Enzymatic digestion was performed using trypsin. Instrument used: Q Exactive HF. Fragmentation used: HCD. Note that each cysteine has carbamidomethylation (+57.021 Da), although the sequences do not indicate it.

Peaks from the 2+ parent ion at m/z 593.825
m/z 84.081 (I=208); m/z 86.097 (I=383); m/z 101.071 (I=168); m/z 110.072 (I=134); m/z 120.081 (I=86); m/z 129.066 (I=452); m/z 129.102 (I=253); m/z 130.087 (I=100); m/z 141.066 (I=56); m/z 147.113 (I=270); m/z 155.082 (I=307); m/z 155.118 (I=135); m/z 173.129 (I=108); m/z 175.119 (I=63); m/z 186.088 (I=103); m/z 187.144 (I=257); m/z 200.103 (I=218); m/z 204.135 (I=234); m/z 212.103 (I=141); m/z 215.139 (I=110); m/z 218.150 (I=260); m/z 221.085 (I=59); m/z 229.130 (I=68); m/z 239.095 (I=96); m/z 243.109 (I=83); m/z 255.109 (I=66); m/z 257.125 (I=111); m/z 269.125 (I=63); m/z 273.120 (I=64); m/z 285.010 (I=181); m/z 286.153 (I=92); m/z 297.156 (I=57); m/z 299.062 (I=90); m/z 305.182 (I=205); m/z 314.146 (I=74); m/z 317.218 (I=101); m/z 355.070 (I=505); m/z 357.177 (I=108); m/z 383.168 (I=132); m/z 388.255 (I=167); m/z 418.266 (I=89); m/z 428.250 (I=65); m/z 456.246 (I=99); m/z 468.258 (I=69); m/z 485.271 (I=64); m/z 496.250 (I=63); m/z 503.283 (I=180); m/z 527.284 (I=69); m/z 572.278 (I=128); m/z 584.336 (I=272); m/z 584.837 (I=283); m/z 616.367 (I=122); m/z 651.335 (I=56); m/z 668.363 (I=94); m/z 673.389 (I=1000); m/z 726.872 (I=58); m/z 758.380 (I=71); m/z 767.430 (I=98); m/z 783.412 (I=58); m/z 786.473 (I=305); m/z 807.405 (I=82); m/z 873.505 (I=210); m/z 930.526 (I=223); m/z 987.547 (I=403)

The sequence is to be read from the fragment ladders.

The precursor's neutral mass is 1185.635 Da, given m/z 593.825 and charge 2+.

The y ladder begins at 19.018 (water plus a proton) and is read from the C-terminus:
y1 147.113: +128.095 = K
y2 218.150: +71.037 = A
y3 317.218: +99.068 = V
y4 388.255: +71.037 = A
y5 503.283: +115.028 = D
y6 616.367: +113.084 = L/I
y7 673.389: +57.022 = G
y8 786.473: +113.084 = L/I
y9 873.505: +87.032 = S
y10 930.526: +57.021 = G
y11 987.547: +57.021 = G
Subtracting the last y ion from MH+: 199.10 = a gap (could be A + Q, in either order)

The b ladder begins at 1.007 (a proton) and is read from the N-terminus:
b(n) 129.066: +128.059 = a gap (could be Q, or A + G, in either order)
b(n) 200.103: +71.037 = A
b(n) 257.125: +57.022 = G
b(n) 314.146: +57.021 = G

Combined: [gap 128.059]AGGSLGLDAVAK. These steps give only the mass of each gap. L is written for L/I.

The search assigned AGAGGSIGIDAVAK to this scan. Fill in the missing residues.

Gap 128.059 -> AG (128.059)
Peptide mass: 1185.635 Da (calculated).

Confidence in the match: 0.99
Marked peaks:
m/z 673.389: y7+
m/z 129.066: b2+
m/z 987.547: y11+
m/z 86.097: immonium L/I
m/z 786.473: y8+
m/z 147.113: y1+
m/z 218.150: y2+
m/z 129.102: y1-H2O+
m/z 930.526: y10+
m/z 200.103: b3+
m/z 873.505: y9+
m/z 84.081: immonium K-NH3
m/z 503.283: y5+
m/z 101.071: a2+
m/z 388.255: y4+
m/z 383.168: b6-H2O+
m/z 616.367: y6+
m/z 257.125: b4+
m/z 357.177: internal GIDA
m/z 186.088: internal GAG
m/z 317.218: y3+
m/z 130.087: y1-NH3+
m/z 286.153: a5+
m/z 243.109: internal GAGG
m/z 314.146: b5+
m/z 229.130: a4+
m/z 428.250: y9-H2O++
m/z 273.120: internal AGGS
m/z 485.271: y5-H2O+
m/z 496.250: b7-H2O+